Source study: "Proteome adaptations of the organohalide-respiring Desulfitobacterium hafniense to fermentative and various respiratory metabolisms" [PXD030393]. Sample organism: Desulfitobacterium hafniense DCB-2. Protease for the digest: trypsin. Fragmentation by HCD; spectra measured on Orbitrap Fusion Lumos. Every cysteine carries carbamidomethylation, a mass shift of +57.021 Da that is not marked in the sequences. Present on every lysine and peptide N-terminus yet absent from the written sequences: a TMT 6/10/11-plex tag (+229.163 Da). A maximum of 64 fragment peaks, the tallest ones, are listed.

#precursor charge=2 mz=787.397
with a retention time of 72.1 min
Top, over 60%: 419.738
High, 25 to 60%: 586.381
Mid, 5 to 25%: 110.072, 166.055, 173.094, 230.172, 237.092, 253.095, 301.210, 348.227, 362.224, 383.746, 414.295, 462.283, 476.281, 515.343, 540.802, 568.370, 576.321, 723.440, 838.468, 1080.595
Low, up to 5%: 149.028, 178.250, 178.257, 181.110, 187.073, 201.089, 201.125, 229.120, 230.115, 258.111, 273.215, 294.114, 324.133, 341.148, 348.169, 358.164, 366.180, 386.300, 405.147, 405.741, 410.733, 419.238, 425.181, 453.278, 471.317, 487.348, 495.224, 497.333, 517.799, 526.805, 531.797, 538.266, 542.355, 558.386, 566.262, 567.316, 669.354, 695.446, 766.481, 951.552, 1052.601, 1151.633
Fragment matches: y1 +M[+15.9949] (166.06), y2 +A (237.09), y3 +G (294.11), b1 +A (301.21), b2 +I (414.30), b3 +T (515.34), b4 +A (586.38), b5 +H (723.44), b6 +D (838.47), b6^2+ (419.74), b7 +L (951.55), b7^2+ (476.28), b8 +E (1080.60), b8^2+ (540.80), b9 +A (1151.63), b9^2+ (576.32), b11^2+ +EG (669.35), y2-CH4SO (173.09), y3-CH4SO (230.12), y4-H2O (405.15), b3-H2O (497.33), b4-H2O (568.37), b6-H2O^2+ (410.73), b8-H2O^2+ (531.80), b9-H2O^2+ (567.32), a1 (273.22), a2 (386.30), a3 (487.35), a4 (558.39), a5 (695.45), a8 (1052.60), internal EG (187.07), internal EA (201.09), internal DL-CO (201.13), internal DL (229.12), internal HD (253.10), internal AEG (258.11), internal AHD (324.13), internal DLE (358.16), internal HDL (366.18), internal TAHD (425.18), internal HDLE (495.22), immonium H (110.07), tag ion (230.17)
Best hit: AITAHDLEAEGAM[+15.9949]
Conf.: 0.99
Other contenders: n/a
Mods: oxidation on M13; Molecular formula: C63[13C]4H109N16[15N]O24S; Calculated monoisotopic mass: 1572.7657 Da; Cleavages seen: 12 of 12; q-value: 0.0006; From protein: Formate--tetrahydrofolate ligase 1 (fhs1, Q251P8); Position in protein: 232-244; Protein's organism: Desulfitobacterium hafniense; Neutral mass: 1572.779 Da; Cleavage: one end was not made by the enzyme; Stretches of unproven order: none